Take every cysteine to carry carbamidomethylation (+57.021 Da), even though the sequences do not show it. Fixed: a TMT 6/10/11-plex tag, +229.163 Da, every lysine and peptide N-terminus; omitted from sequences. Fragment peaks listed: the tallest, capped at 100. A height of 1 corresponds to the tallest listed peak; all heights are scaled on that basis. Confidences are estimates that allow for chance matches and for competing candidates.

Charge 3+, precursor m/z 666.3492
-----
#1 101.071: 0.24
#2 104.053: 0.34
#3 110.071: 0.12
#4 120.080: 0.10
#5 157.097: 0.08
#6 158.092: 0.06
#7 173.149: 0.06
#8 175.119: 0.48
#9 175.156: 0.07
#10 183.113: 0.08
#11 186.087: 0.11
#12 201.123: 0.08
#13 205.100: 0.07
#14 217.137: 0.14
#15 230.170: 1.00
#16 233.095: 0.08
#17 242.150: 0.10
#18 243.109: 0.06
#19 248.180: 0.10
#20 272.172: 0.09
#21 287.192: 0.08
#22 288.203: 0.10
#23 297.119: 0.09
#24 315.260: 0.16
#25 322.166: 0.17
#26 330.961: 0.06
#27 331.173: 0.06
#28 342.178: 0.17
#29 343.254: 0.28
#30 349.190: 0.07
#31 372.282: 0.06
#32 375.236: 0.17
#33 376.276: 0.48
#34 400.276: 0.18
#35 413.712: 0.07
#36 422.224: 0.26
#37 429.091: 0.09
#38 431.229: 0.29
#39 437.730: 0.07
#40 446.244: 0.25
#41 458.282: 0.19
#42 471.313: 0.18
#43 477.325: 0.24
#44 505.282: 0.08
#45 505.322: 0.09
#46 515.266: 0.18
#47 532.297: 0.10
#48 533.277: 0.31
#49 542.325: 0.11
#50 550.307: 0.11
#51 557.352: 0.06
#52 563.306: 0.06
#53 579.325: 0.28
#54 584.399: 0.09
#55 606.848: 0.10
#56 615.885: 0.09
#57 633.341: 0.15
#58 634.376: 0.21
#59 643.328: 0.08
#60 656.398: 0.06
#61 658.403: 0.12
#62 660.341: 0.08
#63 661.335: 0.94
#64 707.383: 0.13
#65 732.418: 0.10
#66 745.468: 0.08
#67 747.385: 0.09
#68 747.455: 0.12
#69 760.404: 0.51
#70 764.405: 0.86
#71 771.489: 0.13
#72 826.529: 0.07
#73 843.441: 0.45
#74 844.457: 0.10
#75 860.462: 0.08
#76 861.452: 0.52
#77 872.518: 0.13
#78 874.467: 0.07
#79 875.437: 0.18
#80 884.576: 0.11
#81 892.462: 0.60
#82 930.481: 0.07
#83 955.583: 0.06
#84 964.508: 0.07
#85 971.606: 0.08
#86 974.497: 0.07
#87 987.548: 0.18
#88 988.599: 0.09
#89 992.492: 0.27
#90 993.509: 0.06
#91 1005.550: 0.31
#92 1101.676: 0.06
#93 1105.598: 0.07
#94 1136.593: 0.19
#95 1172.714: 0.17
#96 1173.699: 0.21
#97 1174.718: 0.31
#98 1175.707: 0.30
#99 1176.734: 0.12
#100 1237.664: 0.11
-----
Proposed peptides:
1) SESQVTMLQGQGFSLR: 99%
Modifications: only the fixed ones
Molecular formula: C82[13C]4H142N23[15N]O28S
Precursor error: +0.4 ppm
Matched intensity: 54%
Observed mass: 1996.026 Da
Order not fixed by the main ion series: S1-E2, G12-F13
Matched peaks:
230.17	tag ion
661.34	b4
764.41	y7
892.46	y8
861.45	b6
760.40	b5
175.12	y1
843.44	b6-H2O
104.05	immonium M
1005.55	y9
533.28	b3
579.33	y5
992.49	b7
446.24	b2
101.07	immonium Q
1136.59	y10
515.27	b3-H2O
875.44	y8-NH3
375.24	y3
633.34	a4
707.38	y6
186.09	int(QG)
288.20	y2
242.15	int(LQ)
120.08	immonium F
747.39	y7-NH3
643.33	b4-H2O
505.28	a3
233.10	int(TM)
183.11	int(VT-H2O)
201.12	int(VT)
660.34	precursor-H2O 3+
205.10	int(TM-CO)
437.73	y8-H2O 2+
243.11	int(GQG)
158.09	y1-NH3

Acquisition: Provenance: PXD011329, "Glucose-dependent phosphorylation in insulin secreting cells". Source organism: Rattus norvegicus. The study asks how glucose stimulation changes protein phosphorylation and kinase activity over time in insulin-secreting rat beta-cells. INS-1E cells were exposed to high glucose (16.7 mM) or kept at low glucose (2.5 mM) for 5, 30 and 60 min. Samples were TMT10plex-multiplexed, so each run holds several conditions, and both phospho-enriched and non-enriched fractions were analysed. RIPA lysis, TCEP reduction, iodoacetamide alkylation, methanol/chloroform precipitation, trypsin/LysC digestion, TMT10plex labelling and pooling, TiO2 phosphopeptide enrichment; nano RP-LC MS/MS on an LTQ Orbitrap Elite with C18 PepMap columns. Sample details: strain: INS-1E; material: cell lysate; medium: Krebs-Ringer bicarbonate HEPES buffer; multiplexed conditions: high glucose 16.7 mM and low glucose 2.5 mM at 5, 30 and 60 min. Digestion protease: trypsin. Recorded on LTQ Orbitrap Elite.